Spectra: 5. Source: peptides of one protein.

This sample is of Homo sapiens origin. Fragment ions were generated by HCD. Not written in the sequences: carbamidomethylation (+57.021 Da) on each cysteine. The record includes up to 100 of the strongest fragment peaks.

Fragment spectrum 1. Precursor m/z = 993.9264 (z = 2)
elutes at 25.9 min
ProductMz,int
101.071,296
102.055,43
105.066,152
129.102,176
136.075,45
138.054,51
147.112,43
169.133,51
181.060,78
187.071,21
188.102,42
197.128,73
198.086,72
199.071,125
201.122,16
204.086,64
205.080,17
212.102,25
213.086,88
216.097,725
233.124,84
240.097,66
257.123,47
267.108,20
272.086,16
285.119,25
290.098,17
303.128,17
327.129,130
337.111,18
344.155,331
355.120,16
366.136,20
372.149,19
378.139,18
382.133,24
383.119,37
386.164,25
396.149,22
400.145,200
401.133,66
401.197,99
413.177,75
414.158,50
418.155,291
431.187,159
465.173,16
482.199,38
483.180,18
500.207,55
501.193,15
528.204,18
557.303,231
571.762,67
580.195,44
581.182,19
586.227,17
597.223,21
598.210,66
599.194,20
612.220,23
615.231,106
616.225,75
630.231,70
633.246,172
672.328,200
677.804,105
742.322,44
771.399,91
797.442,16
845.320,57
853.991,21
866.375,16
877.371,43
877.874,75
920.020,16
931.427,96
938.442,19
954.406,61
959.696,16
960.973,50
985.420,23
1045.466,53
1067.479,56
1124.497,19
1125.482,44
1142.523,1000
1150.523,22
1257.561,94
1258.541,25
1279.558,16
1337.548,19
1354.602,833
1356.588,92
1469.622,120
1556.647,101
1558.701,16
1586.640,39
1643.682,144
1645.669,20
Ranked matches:
- SQQSSDPDPNCVDRPVEG (confident)
Assignments:
- imm. Q, 101.071
- imm. E, 102.055
- PV-28 internal, 169.133
- y2-18, 187.071
- a2, 188.102
- PV internal, 197.128
- b2-18, 198.086
- b2-17, 199.071
- y2, 205.080
- PN internal, 212.102
- DP internal, 213.086
- b2, 216.097
- QQ internal, 257.123
- SSD-18 internal, 272.086
- QSS-18 internal, 285.119
- SSD internal, 290.098
- QSS internal, 303.128
- b3-17, 327.129
- b3, 344.155
- y4, 401.197
- b4-18, 413.177
- b4-17, 414.158
- QSSD internal, 418.155
- b4, 431.187
- b5-18, 500.207
- b5-17, 501.193
- y5, 557.303
- y10(2+), 571.762
- PNCVD internal, 586.227
- b6-18, 615.231
- b6-17, 616.225
- b6, 633.246
- y6, 672.328
- y12(2+), 677.804
- PNCVDR internal, 742.322
- y7, 771.399
- b8, 845.320
- y16-18(2+), 877.371
- y16-17(2+), 877.874
- y8, 931.427
- prec-17(2+), 985.420
- y9, 1045.466
- y10-18, 1124.497
- y10-17, 1125.482
- y10, 1142.523
- y11, 1257.561
- y12, 1354.602
- y13, 1469.622
- y14, 1556.647
- b14, 1586.640
- y15, 1643.682

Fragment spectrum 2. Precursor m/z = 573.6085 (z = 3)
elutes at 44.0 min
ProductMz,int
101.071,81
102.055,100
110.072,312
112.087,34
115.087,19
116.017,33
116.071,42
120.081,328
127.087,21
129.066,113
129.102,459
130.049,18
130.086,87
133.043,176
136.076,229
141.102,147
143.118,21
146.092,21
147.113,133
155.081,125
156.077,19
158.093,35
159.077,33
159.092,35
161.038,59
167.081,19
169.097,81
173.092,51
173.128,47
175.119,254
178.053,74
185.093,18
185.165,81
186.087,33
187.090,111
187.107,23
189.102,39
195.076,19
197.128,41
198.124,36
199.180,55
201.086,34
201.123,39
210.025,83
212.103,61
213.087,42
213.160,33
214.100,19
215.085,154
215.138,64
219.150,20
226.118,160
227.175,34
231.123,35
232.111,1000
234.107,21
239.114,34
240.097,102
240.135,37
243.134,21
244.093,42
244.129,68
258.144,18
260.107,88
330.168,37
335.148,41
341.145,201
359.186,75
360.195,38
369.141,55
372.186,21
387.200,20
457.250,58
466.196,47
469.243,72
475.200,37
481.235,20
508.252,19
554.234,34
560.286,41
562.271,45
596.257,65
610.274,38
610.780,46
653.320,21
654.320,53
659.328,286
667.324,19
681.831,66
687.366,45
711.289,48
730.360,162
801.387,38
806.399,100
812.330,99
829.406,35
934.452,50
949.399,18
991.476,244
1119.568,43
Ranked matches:
- CVPGADKGQFPNLCR (confident)
Assignments:
- imm. Q, 101.071
- imm. R-17, 112.087
- imm. F, 120.081
- a1, 133.043
- y1-17, 158.093
- y1, 175.119
- PGA internal, 226.118
- a2, 232.111
- GAD internal, 244.093
- b2, 260.107
- y5(2+), 330.168
- y2, 335.148
- PGAD internal, 341.145
- GADK internal, 372.186
- PGADK internal, 469.243
- y9(2+), 560.286
- y4, 562.271
- y11(2+), 653.320
- y5, 659.328
- y12(2+), 681.831
- y13(2+), 730.360
- y6, 806.399
- y7, 934.452
- y8, 991.476
- y9, 1119.568

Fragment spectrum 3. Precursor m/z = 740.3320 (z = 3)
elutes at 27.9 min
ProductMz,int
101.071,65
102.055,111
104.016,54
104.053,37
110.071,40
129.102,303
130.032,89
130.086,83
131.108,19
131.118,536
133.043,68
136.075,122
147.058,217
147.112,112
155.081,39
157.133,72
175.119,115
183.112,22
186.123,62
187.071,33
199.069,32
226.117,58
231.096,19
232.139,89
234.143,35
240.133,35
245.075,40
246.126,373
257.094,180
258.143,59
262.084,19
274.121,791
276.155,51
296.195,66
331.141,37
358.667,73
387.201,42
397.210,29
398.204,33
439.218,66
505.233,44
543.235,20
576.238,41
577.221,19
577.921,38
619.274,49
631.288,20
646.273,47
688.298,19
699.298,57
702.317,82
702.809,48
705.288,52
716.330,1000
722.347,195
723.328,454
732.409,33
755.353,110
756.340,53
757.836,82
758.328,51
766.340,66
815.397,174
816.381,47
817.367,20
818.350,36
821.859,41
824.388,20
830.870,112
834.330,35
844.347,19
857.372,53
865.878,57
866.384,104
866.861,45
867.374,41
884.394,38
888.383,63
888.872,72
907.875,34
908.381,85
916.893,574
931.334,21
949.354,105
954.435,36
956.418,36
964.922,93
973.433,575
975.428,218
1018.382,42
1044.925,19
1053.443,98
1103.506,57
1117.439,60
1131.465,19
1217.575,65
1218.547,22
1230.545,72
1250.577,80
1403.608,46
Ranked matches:
- LCIGDEQGENKCVPNSNER (confident)
Assignments:
- imm. Q, 101.071
- imm. E, 102.055
- imm. C(cam), 133.043
- y1, 175.119
- GE internal, 187.071
- DE internal, 245.075
- a2, 246.126
- b2, 274.121
- CIG internal, 331.141
- y6(2+), 358.667
- b3, 387.201
- VPNS internal, 398.204
- y4, 505.233
- y5, 619.274
- b6, 688.298
- y6-17, 699.298
- y12(2+), 702.317
- y6, 716.330
- y13-17(2+), 757.836
- y13(2+), 766.340
- y7, 815.397
- y14-18(2+), 821.859
- y14(2+), 830.870
- y15(2+), 888.383
- y16-18(2+), 907.875
- y16-17(2+), 908.381
- y16(2+), 916.893
- y17-17(2+), 964.922
- y17(2+), 973.433
- y8, 975.428
- y18-17(2+), 1044.925
- y18(2+), 1053.443
- y9, 1103.506
- y10, 1217.575
- y12, 1403.608

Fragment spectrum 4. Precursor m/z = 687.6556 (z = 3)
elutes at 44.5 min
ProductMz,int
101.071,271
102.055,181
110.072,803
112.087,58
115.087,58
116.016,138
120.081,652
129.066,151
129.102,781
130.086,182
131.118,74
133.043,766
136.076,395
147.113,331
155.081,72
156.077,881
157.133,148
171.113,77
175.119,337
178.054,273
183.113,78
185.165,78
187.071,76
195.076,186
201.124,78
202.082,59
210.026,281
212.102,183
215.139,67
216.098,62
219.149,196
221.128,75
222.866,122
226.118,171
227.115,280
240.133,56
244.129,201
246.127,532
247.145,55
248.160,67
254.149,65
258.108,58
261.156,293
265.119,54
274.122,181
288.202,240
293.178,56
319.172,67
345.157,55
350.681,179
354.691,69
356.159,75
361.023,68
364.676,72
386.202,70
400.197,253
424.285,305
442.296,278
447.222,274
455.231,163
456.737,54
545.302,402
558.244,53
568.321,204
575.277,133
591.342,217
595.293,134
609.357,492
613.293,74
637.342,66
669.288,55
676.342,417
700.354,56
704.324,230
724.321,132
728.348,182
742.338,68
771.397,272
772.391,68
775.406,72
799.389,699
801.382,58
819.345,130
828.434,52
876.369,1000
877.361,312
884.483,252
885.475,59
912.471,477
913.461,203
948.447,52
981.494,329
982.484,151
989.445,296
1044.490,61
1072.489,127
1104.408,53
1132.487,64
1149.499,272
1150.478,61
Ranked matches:
- PRSNLCALCIGDEQGENK (confident)
Assignments:
- imm. Q, 101.071
- imm. E, 102.055
- imm. R-17, 112.087
- y1-18, 129.102
- y1-17, 130.086
- imm. C(cam), 133.043
- y1, 147.113
- y2-17, 244.129
- y2, 261.156
- LCA internal, 345.157
- b6-17(2+), 356.159
- b6(2+), 364.676
- b7(2+), 400.197
- y4, 447.222
- b4, 455.231
- b8(2+), 456.737
- y5-17, 558.244
- b5, 568.321
- y5, 575.277
- b11-17(2+), 613.293
- a6, 700.354
- y6, 704.324
- b6, 728.348
- a7, 771.397
- b7, 799.389
- y7, 819.345
- y8, 876.369
- b8, 912.471
- y9, 989.445
- b9, 1072.489
- y10, 1149.499

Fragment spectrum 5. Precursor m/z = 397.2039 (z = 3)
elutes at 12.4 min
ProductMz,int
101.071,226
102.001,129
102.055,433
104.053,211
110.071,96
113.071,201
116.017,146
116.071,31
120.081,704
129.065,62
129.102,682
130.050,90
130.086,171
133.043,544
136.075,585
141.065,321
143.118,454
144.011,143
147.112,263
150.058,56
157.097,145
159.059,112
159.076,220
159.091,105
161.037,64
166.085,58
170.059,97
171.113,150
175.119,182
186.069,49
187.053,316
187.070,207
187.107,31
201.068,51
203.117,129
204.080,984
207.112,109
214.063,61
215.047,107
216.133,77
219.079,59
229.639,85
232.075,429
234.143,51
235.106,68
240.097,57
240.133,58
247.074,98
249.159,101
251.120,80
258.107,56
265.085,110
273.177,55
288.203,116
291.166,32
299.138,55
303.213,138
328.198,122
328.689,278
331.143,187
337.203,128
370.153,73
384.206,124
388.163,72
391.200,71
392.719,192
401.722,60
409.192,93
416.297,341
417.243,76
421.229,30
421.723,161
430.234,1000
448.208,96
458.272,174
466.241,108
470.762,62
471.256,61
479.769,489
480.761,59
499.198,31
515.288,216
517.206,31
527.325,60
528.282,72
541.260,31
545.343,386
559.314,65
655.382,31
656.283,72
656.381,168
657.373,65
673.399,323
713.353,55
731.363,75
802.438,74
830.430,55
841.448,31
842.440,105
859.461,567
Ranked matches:
- CAVGEQELRK (confident)
Assignments:
- imm. Q, 101.071
- imm. E, 102.055
- y1-18, 129.102
- y1-17, 130.086
- a1, 133.043
- AV-28 internal, 143.118
- y1, 147.112
- VG internal, 157.097
- GE-28 internal, 159.076
- AV internal, 171.113
- GE internal, 187.070
- a2, 204.080
- b2-18, 214.063
- b2, 232.075
- EQ-18 internal, 240.097
- EQ internal, 258.107
- y4(2+), 273.177
- y2, 303.213
- y5-18(2+), 328.198
- y5-17(2+), 328.689
- b3, 331.143
- y5(2+), 337.203
- b4-18, 370.153
- b4, 388.163
- prec-18(3+), 391.200
- y6-18(2+), 392.719
- y6(2+), 401.722
- y3, 416.297
- y7-18(2+), 421.229
- y7-17(2+), 421.723
- y7(2+), 430.234
- y8-18(2+), 470.762
- y8-17(2+), 471.256
- y8(2+), 479.769
- b5-18, 499.198
- y9(2+), 515.288
- b5, 517.206
- y4-18, 527.325
- y4, 545.343
- y5-18, 655.382
- y5, 673.399
- y6, 802.438
- y7-18, 841.448
- y7-17, 842.440
- y7, 859.461

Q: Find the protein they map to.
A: Lactotransferrin (LTF, P02788).

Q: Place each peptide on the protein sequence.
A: CVPGADKGQFPNLCR (176-190), CAVGEQELRK (367-376), SQQSSDPDPNCVDRPVEG (436-453), PRSNLCALCIGDEQGENK (518-535), LCIGDEQGENKCVPNSNER (525-543).

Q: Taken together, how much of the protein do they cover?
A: Covered: 69 of 710 residues = 10%.